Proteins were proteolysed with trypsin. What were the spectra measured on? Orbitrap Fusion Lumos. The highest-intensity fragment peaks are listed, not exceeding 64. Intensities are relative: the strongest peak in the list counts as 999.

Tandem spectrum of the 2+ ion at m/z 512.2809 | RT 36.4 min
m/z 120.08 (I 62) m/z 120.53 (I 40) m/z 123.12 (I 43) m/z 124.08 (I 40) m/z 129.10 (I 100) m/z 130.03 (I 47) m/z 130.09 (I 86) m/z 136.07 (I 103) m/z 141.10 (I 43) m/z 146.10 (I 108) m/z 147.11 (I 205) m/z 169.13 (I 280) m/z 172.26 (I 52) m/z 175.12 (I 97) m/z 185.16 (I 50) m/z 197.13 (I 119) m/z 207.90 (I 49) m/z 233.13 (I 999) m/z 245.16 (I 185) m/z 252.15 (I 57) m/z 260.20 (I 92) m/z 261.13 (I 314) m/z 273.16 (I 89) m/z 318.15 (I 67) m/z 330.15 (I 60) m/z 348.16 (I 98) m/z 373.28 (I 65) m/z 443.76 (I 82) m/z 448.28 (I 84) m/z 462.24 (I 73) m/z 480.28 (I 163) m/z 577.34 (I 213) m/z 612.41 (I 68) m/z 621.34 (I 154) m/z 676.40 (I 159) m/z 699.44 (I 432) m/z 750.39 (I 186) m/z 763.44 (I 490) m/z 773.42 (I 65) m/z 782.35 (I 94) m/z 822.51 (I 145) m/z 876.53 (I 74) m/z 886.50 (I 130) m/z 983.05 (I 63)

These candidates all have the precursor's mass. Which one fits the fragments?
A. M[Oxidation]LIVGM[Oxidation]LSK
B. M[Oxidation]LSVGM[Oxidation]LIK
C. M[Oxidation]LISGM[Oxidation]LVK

Candidate B, M[Oxidation]LSVGM[Oxidation]LIK.

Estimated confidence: 99%
Annotation:
y1 147.11
y2 260.20
y3 373.28
y5 577.34
y6 676.40
y7 763.44
y8 876.53
b2 261.13
b3 348.16
y1-H2O 129.10
y1-NH3 130.09
y6-CH4SO 612.41
y7-CH4SO 699.44
b2-CH4SO 197.13
b3-H2O 330.15
a2 233.13
prec-CH4SO²⁺ 480.28
int(GM[Oxidation]L) 318.15